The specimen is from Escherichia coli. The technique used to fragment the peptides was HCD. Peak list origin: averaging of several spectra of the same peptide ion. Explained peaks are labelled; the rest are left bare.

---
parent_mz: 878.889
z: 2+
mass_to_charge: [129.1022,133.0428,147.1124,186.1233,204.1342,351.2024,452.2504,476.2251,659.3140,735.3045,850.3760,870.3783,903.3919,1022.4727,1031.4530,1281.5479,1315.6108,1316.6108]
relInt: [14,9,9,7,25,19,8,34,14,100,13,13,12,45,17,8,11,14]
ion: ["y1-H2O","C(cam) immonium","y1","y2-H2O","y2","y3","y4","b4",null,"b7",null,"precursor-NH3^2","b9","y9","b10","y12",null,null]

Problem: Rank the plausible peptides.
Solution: RGFDSGDPAQC(+57.02)NTFGK 99%

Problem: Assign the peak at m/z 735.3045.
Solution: m/z 735.3045 corresponds to b7, i.e. the first 7 residues (RGFDSGD), charge 1+.

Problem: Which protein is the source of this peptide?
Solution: Uncharacterized protein YpfJ (ypfJ, P64429), residues 270 to 285.

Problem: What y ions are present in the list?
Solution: y1, y2, y3, y4, y9 and y12.

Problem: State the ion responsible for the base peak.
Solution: It is b7 at m/z 735.3045: the first 7 residues (RGFDSGD), charge 1+.